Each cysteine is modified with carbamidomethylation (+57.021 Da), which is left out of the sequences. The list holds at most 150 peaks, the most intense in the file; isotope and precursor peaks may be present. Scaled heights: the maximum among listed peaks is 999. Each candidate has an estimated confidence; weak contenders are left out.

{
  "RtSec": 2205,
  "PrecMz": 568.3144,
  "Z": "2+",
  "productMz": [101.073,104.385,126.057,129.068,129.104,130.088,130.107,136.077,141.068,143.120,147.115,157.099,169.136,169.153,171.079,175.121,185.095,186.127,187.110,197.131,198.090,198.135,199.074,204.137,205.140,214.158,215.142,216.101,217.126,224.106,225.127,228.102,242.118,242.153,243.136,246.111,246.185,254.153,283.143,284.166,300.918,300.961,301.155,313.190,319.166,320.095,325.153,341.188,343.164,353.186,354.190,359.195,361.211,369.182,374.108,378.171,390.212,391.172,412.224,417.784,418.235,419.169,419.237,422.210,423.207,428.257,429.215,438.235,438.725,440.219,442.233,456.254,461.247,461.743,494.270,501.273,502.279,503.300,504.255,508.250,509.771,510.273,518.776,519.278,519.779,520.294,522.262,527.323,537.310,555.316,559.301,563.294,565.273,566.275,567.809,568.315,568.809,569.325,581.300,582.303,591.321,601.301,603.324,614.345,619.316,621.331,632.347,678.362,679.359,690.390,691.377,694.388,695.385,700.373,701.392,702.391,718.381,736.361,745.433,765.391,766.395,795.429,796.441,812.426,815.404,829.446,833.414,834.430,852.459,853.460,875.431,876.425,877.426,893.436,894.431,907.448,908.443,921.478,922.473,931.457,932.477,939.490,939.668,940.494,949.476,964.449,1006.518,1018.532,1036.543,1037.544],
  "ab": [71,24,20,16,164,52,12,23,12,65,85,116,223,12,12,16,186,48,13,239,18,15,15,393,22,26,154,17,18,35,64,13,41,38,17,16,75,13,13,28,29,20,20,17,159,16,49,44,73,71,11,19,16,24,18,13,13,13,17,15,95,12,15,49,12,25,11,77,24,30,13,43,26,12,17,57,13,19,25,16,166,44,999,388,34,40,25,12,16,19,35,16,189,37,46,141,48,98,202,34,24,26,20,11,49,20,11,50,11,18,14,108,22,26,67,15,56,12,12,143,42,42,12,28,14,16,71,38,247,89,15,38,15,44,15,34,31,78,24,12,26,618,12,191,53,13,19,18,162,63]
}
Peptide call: VPSGTIYVDGK, 0.99
Modified residues: none | Calculated mass: 1134.5921 Da | Backbone bonds with an ion: 10 of 10 | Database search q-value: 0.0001 | Protein match: Ribonuclease J (rnjA, A0A1D2KE14) | Species: Brochothrix thermosphacta | Residues whose order the peaks leave open: none
Peaks accounted for:
| m/z | ion |
|---|---|
| 129.10 | y1-H2O |
| 130.09 | y1-NH3 |
| 130.11 | y1-H2O iso1 |
| 136.08 | imm. Y |
| 147.12 | y1 |
| 157.10 | internal PS-CO |
| 169.14 | a2 |
| 185.10 | internal PS |
| 186.13 | y2-H2O |
| 187.11 | y2-NH3 |
| 197.13 | b2 |
| 198.14 | b2 iso1 |
| 204.14 | y2 |
| 205.14 | y2 iso1 |
| 215.14 | internal TI |
| 224.11 | internal PSG-H2O |
| 228.10 | internal SGT-H2O |
| 242.12 | internal PSG |
| 246.11 | internal SGT |
| 284.17 | b3 |
| 301.16 | y3-H2O |
| 313.19 | a4 |
| 319.17 | y3 |
| 341.19 | b4 |
| 343.16 | internal PSGT |
| 359.20 | internal SGTI |
| 378.17 | internal YVD |
| 418.24 | y4 |
| 419.24 | y4 iso1 |
| 442.23 | b5 |
| 456.25 | internal PSGTI |
| 461.25 | y9-H2O²⁺ |
| 509.77 | y10-H2O²⁺ |
| 510.27 | y10-H2O²⁺ iso1 |
| 518.78 | y10²⁺ |
| 519.28 | y10²⁺ iso1 |
| 519.78 | y10²⁺ iso2 |
| 527.32 | a6 |
| 537.31 | b6-H2O |
| 555.32 | b6 |
| 559.30 | parent-H2O²⁺ |
| 563.29 | y5-H2O |
| 568.32 | parent²⁺ |
| 581.30 | y5 |
| 582.30 | y5 iso1 |
| 619.32 | internal PSGTIY |
| 690.39 | a7 |
| 694.39 | y6 |
| 695.39 | y6 iso1 |
| 700.37 | b7-H2O |
| 718.38 | b7 |
| 795.43 | y7 |
| 852.46 | y8 |
| 853.46 | y8 iso1 |
| 921.48 | y9-H2O |
| 932.48 | b9 |
| 939.49 | y9 |
| 940.49 | y9 iso1 |
| 1018.53 | y10-H2O |
| 1036.54 | y10 |
| 1037.54 | y10 iso1 |

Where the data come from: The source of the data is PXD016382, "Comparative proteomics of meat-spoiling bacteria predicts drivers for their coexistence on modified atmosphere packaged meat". Experimental condition: material: bacterial cells; medium: meat simulation medium; time: exponential growth phase. Proteins were proteolysed with trypsin. Which instrument and fragmentation? Q Exactive HF-X and HCD.